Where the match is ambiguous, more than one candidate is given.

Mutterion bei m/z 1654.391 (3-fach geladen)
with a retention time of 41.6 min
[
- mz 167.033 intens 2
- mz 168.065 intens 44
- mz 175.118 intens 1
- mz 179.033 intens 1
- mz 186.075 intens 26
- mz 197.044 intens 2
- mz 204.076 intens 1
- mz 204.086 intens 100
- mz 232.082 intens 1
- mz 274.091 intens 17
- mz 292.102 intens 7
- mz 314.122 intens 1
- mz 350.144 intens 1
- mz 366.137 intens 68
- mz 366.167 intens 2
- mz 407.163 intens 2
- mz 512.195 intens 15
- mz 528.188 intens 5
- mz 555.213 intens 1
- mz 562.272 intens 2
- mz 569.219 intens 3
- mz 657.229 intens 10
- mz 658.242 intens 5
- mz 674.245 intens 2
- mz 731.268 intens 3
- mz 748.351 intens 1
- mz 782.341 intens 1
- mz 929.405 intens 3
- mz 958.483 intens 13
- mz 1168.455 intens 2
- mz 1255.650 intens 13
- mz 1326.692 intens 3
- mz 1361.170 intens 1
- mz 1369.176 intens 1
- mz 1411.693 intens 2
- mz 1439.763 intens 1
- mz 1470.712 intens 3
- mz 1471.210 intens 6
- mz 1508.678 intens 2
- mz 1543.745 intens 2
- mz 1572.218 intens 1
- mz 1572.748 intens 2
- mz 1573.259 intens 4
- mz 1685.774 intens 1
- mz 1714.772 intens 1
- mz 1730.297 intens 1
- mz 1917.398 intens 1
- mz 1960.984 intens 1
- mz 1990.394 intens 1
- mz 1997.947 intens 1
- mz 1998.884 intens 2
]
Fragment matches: y1 +R = 175.118, y5 = 562.272, y6 +W = 748.351, y8 +PI = 958.483, y11 +PSI = 1255.650, y12 +A = 1326.692, y13 +L = 1439.763, b5 = 555.213, b7 +QV = 782.341, b8 +F = 929.405, y6-NH3++ = 366.167, ox HexNAc-2H2O = 168.065, ox HexNAc-H2O = 186.075, ox HexNAc = 204.086, ox NeuAc-H2O = 274.091, ox NeuAc = 292.102, ox HexHexNAc = 366.137, ox HexHexNAcFuc = 512.195, ox Hex2HexNAc = 528.188, ox HexHexNAcNeuAc = 657.229, Y0++ = 1369.176, Y1++ = 1470.712, Y1+Fuc++ = 1543.745, Y1++ 13C = 1471.210
Proposed peptide: NPNNDQVFPN[Glycan:HexNAc4Hex6Fuc1NeuAc1]GTLAPSIPIWGGSWR with an M+2 precursor - strong
PTMs: an N-glycan of composition HexNAc4Hex6Fuc1NeuAc1 on N10 | Chemical formula: C209H320N40O98 | Monoisotopic mass: 4958.1286 Da | Observed mass: 4960.151 Da (M+2 peak) | Residues whose order the peaks leave open: N1-D5, Q6-V7, P9-T12, P15-I17, P18-I19, G21-W24

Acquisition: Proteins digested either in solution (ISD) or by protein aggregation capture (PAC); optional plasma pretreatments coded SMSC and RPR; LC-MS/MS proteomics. Enzyme used for proteolysis: trypsin. Fragmented using HCD.